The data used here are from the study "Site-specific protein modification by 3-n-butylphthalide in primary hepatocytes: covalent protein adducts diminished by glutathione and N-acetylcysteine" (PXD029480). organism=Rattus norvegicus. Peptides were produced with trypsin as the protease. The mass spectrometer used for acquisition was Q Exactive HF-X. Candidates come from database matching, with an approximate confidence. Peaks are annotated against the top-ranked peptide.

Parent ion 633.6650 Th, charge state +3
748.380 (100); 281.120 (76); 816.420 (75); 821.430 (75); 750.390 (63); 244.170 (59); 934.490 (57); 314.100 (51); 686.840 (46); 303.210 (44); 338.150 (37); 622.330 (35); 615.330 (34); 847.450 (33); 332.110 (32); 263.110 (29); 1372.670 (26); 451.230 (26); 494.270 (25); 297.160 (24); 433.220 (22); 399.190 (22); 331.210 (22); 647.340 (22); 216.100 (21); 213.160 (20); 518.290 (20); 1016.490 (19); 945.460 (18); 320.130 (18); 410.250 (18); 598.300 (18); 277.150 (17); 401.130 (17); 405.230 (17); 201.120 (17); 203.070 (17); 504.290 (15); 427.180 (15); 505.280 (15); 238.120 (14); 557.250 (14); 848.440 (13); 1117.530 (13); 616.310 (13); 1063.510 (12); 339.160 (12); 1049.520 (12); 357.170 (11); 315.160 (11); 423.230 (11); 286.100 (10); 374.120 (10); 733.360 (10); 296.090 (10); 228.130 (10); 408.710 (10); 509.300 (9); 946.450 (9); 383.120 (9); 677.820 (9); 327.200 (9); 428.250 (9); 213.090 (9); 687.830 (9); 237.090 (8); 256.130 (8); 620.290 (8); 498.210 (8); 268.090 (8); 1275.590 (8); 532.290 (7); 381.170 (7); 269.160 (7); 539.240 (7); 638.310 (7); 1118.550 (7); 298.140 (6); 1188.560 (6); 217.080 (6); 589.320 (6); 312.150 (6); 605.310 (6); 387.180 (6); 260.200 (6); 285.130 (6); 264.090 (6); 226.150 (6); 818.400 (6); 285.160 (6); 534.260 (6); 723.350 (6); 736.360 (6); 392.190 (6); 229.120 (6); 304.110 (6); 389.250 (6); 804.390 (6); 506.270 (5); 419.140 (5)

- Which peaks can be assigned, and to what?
  303.210 = y2 | 505.280 = y4 | 620.290 = y5 | 816.420 = y7 | 408.710 = y7(2+) | 945.460 = y8 | 1016.490 = y9 | 1117.530 = y10 | 638.310 = y12(2+) | 1372.670 = y13 | 686.840 = y13(2+) | 736.360 = y14(2+) | 213.160 = b2 | 327.200 = b3 | 428.250 = b4 | 677.820 = y13-18(2+) | 509.300 = b5-18

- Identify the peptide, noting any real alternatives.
  LVNTVPSATAEPVDSDKR
Certainty: firm
Next best: n/a